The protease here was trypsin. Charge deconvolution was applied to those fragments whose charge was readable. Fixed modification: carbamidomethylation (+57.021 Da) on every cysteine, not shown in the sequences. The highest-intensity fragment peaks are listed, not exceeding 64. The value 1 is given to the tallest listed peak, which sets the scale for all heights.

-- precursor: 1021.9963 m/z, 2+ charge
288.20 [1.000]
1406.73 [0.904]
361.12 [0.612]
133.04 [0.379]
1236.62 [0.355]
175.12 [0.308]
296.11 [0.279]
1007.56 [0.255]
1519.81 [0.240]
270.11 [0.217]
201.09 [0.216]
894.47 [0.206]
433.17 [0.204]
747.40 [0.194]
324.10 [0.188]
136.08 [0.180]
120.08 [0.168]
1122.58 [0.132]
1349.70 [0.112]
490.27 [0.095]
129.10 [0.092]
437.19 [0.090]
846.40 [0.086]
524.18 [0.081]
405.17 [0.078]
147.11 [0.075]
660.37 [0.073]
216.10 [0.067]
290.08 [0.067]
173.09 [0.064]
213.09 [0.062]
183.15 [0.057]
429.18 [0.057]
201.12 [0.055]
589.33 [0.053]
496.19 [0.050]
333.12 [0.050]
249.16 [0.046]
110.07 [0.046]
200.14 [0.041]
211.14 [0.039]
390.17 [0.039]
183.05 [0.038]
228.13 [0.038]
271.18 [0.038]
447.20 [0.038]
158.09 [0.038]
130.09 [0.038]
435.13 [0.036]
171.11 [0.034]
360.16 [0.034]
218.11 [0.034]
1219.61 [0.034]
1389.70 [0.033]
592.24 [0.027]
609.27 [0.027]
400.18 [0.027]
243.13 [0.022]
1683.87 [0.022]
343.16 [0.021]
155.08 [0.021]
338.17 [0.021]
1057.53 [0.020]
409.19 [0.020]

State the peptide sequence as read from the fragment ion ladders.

Precursor (2+) at m/z 1021.9963: neutral mass 2041.978 Da.

y series, read from the C-terminus, starting from water plus a proton (19.018):
y1 175.12: +156.10 = R
y2 288.20: +113.08 = L/I
y4 490.27: +202.07 = a gap that could be A + M, or D + S
y5 589.33: +99.06 = V
y6 660.37: +71.04 = A
y7 747.40: +87.03 = S
y8 894.47: +147.07 = F
y9 1007.56: +113.09 = L/I
y10 1122.58: +115.02 = D
y11 1236.62: +114.04 = N
y12 1349.70: +113.08 = L/I
y13 1406.73: +57.03 = G
y14 1519.81: +113.08 = L/I
Remainder from the last y ion to MH+: 523.18 = a gap of unknown composition

b series, read from the N-terminus, starting from a proton (1.007):
b2 201.09: +200.08 = a gap that could be A + E
b3 361.12: +160.03 = C(+57.02)
b4 524.18: +163.06 = Y

These singly charged ions give only part of the sequence: [200.08]CYLGLNDLFSAV[202.07]LR. Read L as L or I.

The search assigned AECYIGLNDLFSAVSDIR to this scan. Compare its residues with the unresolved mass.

200.08 = AE (calculated 200.080)
202.07 = SD (calculated 202.059)
The peptide's calculated mass is 2041.978 Da.

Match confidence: confident, 99%
Labelled peaks:
y2: 288.20
y13: 1406.73
b3: 361.12
imm(C(cam)): 133.04
y11: 1236.62
y1: 175.12
int(CY-28): 296.11
y9: 1007.56
y14: 1519.81
b2: 201.09
y8: 894.47
y7: 747.40
int(CY): 324.10
imm(Y): 136.08
imm(F): 120.08
y10: 1122.58
y12: 1349.70
y4: 490.27
int(CYI): 437.19
b4: 524.18
y6: 660.37
int(EC): 290.08
a2: 173.09
y5: 589.33
a4: 496.19
a3: 333.12
int(LN-28): 200.14
int(LN): 228.13
y2-17: 271.18
y1-17: 158.09
int(IG): 171.11
y11-17: 1219.61
y13-17: 1389.70
int(GLND): 400.18
int(LND): 343.16